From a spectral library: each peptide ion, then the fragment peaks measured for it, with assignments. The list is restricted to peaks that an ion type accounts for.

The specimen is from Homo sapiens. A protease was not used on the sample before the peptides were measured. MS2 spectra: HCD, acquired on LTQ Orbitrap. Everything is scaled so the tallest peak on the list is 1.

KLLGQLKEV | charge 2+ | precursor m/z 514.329
118.086  0.12 = y1
225.159  0.11 = b2-NH3
229.117  0.79 = y2-H2O
242.186  0.38 = b2
247.128  0.21 = y2
299.170  0.29 = internal-LGQ
355.269  0.23 = b3
375.223  0.29 = y3
412.254  0.24 = internal-LLGQ
446.782  0.22 = b8-H2O(2+)
447.279  0.22 = b8-NH3(2+)
455.788  1.00 = b8(2+)
488.304  0.15 = y4
505.323  0.21 = prec-H2O(2+)
505.816  0.60 = prec-NH3(2+)
523.323  0.14 = b5-NH3
540.349  0.27 = b5
636.407  0.14 = b6-NH3
653.434  0.73 = b6
673.385  0.47 = y6
781.528  0.76 = b7
786.470  0.96 = y7
899.554  0.61 = y8
ID confidence: 99%

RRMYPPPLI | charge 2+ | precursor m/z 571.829
132.101  0.16 = y1
136.075  0.20 = imm. Y
313.207  0.07 = b2
342.237  0.11 = y3
344.172  0.71 = b5-NH3(2+)
352.685  0.15 = b5(2+)
392.698  0.64 = b6-NH3(2+)
401.211  0.95 = b6(2+)
439.290  0.57 = y4
441.223  0.31 = b7-NH3(2+)
449.737  0.78 = b7(2+)
497.767  0.12 = b8-NH3(2+)
506.280  1.00 = b8(2+)
536.342  0.71 = y5
562.823  0.15 = prec-H2O(2+)
563.314  0.54 = prec-NH3(2+)
590.284  0.67 = b4-NH3
607.312  0.39 = b4
687.340  0.17 = b5-NH3
699.409  0.07 = y6
704.367  0.13 = b5
994.527  0.11 = b8-NH3
ID confidence: 99%

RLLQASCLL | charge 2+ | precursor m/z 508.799
132.102  0.26 = y1
189.105  0.06 = internal-CL-CO
217.100  0.04 = internal-CL
245.185  0.15 = y2
256.170  0.03 = b4(2+)
291.689  0.05 = b5(2+)
304.131  0.01 = internal-SCL
326.199  0.13 = b6-H2O(2+)
335.205  0.04 = b6(2+)
377.704  0.21 = b7-H2O(2+)
383.275  0.03 = b3
511.334  0.10 = b4
554.374  0.02 = a5
582.370  0.16 = b5
641.409  0.02 = a6
651.392  0.08 = b6-H2O
669.403  0.15 = b6
744.417  0.12 = a7
754.401  0.02 = b7-H2O
755.384  0.01 = b7-NH3
772.411  1.00 = b7
857.500  0.18 = a8
885.495  0.54 = b8
ID confidence: 99%

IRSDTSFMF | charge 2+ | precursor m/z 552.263
120.080  0.41 = imm. F
166.086  0.40 = y1
297.126  0.18 = y2
395.197  0.03 = b7-H2O(2+)
472.250  0.04 = b4
642.320  0.09 = b6-H2O
660.329  0.18 = b6
779.402  0.21 = a7
789.388  0.03 = b7-H2O
807.397  1.00 = b7
910.443  0.18 = a8
938.437  0.53 = b8
ID confidence: 99%

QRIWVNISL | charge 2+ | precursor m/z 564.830
132.102  0.19 = y1
200.139  0.05 = internal-NI-CO
201.123  0.14 = y2-H2O
219.133  0.56 = y2
228.134  0.08 = internal-NI
342.201  0.05 = b5(2+)
390.218  0.05 = b6-H2O(2+)
390.710  0.06 = b6-NH3(2+)
399.223  0.28 = b6(2+)
455.766  0.15 = b7(2+)
490.278  0.06 = b8-H2O(2+)
490.770  0.09 = b8-NH3(2+)
499.283  0.08 = b8(2+)
556.315  0.07 = prec-NH3(2+)
584.329  0.14 = b4
655.404  0.07 = a5
683.397  0.26 = b5
797.440  1.00 = b6
882.530  0.30 = a7
910.524  0.50 = b7
979.544  0.05 = b8-H2O
997.555  0.11 = b8
ID confidence: 98%